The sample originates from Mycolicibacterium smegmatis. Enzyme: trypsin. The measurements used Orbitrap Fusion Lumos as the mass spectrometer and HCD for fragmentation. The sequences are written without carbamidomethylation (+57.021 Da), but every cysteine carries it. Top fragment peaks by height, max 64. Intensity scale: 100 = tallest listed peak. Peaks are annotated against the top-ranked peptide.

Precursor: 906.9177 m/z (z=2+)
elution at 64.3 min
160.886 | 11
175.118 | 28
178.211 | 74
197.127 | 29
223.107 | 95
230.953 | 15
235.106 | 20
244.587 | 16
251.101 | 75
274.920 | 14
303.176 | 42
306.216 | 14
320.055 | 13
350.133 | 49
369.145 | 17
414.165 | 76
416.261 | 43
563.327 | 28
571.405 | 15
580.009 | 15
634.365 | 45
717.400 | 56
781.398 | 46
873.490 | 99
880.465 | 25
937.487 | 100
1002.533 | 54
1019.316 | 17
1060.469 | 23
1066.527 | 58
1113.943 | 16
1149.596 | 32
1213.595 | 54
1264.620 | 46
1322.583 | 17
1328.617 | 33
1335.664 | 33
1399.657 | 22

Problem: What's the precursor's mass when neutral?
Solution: Computed: 1811.821 Da. Method: (m/z − 1.00728) × 2.

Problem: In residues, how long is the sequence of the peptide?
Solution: Number of residues: 15.

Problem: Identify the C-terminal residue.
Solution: Arginine, written R.

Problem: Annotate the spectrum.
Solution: y1 at 175.118, y2 at 303.176, y3 at 416.261, y4 at 563.327, y5 at 634.365, y6 at 781.398, y7 at 880.465, y8 at 937.487, y9 at 1066.527, y10 at 1213.595, y11 at 1328.617, y12 at 1399.657, b2 at 251.101, b3 at 414.165, y6-CH4SO at 717.400, y8-CH4SO at 873.490, y9-CH4SO at 1002.533, y10-CH4SO at 1149.596, y11-CH4SO at 1264.620, y12-CH4SO at 1335.664, a2 at 223.107, internal YA at 235.106, internal YAD at 350.133

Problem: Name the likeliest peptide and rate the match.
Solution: SYYADFEGVM[Oxidation]AFLQR
Reliability: 0.99

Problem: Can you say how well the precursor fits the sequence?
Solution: m/z (calc) = 906.9167; error = +1.1 ppm.

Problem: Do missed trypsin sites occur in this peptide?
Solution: No, none.

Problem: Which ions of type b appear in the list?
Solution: b2 and b3.

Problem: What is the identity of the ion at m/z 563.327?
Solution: m/z 563.327 corresponds to y4, i.e. the last 4 residues (FLQR), charge 1+.